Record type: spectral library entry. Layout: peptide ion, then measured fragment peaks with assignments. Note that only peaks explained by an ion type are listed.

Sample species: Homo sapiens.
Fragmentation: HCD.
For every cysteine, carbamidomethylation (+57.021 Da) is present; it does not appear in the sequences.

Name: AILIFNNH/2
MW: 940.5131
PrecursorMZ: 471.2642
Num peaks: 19
110.071 54 imm. H
120.081 23 imm. F
156.077 38 y(1)
157.133 100 a(2)
185.128 60 b(2)
199.180 35 int. IL-28
227.173 8 int. IL
253.091 6 y(2)-17
262.119 6 int. FN
270.119 18 y(2)
298.213 17 b(3)
367.135 7 y(3)-17
384.161 14 y(3)
514.204 7 y(4)-17
531.230 55 y(4)
627.289 7 y(5)-17
644.313 24 y(5)
740.376 6 y(6)-17
757.399 26 y(6)
Reliability: 0.99

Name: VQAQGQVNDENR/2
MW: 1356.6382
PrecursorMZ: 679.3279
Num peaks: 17
102.056 4 imm. E
175.119 6 y(1)
200.103 5 int. QA
211.108 18 b(2)-17
228.135 76 b(2)
289.160 5 y(2)
299.172 15 b(3)
418.206 9 y(3)
484.250 5 b(5)
620.791 6 y(11)-18^2+
647.275 31 y(5)
746.339 20 y(6)
931.426 73 y(8)
1042.455 7 y(9)-17
1059.479 26 y(9)
1113.494 6 y(10)-17
1130.523 100 y(10)
Reliability: 0.99